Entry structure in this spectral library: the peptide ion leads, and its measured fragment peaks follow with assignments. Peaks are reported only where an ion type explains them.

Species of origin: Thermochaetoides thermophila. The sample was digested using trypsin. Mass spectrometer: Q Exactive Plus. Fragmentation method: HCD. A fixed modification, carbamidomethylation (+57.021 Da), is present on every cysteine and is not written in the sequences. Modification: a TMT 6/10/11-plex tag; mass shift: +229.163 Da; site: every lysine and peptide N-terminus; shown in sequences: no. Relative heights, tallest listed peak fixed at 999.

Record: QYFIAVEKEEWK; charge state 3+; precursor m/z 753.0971
950.530(454) "y(11)^2"
941.508(101) "b(11)^2"
868.999(225) "y(10)^2"
852.482(157) "b(5)"
848.465(336) "b(10)^2"
834.478(313) "b(5)-H2O"
820.439(133) "y(4)"
795.472(166) "y(9)^2"
784.452(153) "b(9)^2 M+1"
783.951(111) "b(9)^2"
781.446(198) "b(4)"
747.427(201) "prec-NH3^3"
738.926(223) "y(8)^2"
719.427(106) "b(8)^2"
703.408(95) "y(7)^2"
691.396(136) "y(3)"
668.358(173) "b(3)"
589.351(267) "y(5)^2"
562.353(407) "y(2)"
521.292(144) "b(2)"
376.274(676) "y(1)"
358.228(301) "b(1)"
330.233(136) "a(1)"
230.169(999) "whole tag"
136.075(330) "immonium Y"
120.080(236) "immonium F"
Conf.: near certain, 98%